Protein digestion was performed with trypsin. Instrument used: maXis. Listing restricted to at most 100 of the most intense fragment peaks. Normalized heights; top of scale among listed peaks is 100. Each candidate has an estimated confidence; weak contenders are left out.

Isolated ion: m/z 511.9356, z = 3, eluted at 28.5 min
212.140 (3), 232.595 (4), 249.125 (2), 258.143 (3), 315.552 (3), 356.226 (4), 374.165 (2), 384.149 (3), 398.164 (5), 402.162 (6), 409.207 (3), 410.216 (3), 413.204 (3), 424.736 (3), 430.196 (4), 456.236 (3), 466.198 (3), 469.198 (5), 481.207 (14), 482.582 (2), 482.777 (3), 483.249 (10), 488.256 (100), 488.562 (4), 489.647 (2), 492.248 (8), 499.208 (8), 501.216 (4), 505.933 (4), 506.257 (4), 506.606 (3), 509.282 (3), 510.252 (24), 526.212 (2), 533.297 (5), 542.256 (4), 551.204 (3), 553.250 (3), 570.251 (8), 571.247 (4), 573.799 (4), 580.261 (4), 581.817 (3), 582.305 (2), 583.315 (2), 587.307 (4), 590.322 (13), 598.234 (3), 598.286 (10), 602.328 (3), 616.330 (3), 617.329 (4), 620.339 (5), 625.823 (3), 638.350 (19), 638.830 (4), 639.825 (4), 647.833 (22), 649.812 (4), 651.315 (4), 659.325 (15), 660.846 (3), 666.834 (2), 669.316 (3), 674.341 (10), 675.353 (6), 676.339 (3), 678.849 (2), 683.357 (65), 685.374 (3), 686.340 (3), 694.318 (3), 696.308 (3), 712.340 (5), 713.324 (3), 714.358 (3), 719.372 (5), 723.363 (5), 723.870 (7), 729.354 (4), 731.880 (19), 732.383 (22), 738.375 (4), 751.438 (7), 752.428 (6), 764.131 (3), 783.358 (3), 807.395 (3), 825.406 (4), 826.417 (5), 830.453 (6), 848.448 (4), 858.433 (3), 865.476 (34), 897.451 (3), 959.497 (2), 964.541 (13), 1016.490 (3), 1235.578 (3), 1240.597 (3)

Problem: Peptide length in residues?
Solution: Length: 14 residues.

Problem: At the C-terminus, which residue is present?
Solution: K = lysine.

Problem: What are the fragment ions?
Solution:
212.140 a3
356.226 internal NIK
398.164 internal PADN
402.162 internal ADNT
409.207 y3
424.736 y7-NH3++
430.196 internal DNTV
469.198 b5
482.777 y8++
488.256 y13+++
492.248 y4-H2O
505.933 p-H2O+++
506.257 p-NH3+++
510.252 y4
533.297 y9++
542.256 a6
570.251 b6
581.817 y10-NH3++
590.322 y10++
598.286 internal PADNTV
620.339 y5-H2O
638.350 y5
638.830 y11-H2O++
647.833 y11++
651.315 b7-H2O
669.316 b7
674.341 y12-H2O++
683.357 y12++
723.363 y13-NH3++
723.870 y13-NH3++ isotope
731.880 y13++
732.383 y13++ isotope
751.438 y6
783.358 b8
848.448 y7-NH3
865.476 y7
964.541 y8

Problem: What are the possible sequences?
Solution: APADNTVNIKTFDK
Est. probability: 0.99